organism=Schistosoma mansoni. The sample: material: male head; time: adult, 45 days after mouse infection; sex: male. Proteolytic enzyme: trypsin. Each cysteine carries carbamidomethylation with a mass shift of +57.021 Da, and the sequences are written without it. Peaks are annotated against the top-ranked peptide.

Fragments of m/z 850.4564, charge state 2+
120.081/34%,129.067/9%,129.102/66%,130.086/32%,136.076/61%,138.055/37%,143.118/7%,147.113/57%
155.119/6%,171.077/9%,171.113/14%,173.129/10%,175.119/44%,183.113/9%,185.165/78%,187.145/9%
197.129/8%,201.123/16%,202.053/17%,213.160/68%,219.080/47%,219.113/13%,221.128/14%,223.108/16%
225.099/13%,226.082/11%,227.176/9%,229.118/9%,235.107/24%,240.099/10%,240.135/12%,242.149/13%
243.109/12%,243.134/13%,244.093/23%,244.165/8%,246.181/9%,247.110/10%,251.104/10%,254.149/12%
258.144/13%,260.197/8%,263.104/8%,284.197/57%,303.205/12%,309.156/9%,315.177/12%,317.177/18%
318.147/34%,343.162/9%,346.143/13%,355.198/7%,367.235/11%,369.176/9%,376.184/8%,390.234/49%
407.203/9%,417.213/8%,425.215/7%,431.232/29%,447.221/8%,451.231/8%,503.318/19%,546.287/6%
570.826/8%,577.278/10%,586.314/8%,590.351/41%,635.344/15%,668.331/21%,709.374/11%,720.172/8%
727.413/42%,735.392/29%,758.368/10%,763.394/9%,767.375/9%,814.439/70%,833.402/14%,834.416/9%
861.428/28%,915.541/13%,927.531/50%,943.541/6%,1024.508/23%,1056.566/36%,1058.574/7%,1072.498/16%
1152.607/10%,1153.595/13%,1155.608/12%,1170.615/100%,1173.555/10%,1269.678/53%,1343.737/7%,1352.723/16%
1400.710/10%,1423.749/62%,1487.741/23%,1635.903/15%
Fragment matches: y11 1170.62 | a2 185.17 | y8 814.44 | b2 213.16 | y1-H2O 129.10 | y14-CH4SO 1423.75 | y1 147.11 | b3 284.20 | y12 1269.68 | y9 927.53 | y4 390.23 | internal-AM[+15.9949] 219.08 | y7 727.41 | y6 590.35 | y10 1056.57 | internal-VAM[+15.9949] 318.15 | y1-NH3 130.09 | b4 431.23 | y14 1487.74 | internal-NE 244.09 | y5 503.32 | internal-LS 201.12 | y13-CH4SO 1352.72 | y12++ 635.34 | internal-VA 171.11 | y11-NH3 1153.60 | internal-SH 225.10 | internal-ISG 258.14 | internal-EL 243.13 | y3 303.21 | internal-ISG-H2O 240.14 | internal-NE-H2O 226.08 | b4-CH4SO 367.24 | internal-M[+15.9949]V 247.11 | internal-LS-CO 173.13 | y11-H2O 1152.61 | y2 246.18 | internal-LS-H2O 183.11 | internal-VNE 343.16 | internal-VAM[+15.9949]V 417.21 | internal-VA-CO 143.12 | internal-LSHS 425.22
First choice: LVAM[+15.9949]VNELSHSISGVK, probability 99%
Elemental formula: C73H126N20O24S | Monoisotopic mass: 1698.8975 Da | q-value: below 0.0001 | Organism: Schistosoma mansoni | Order taken from the database: L1-V2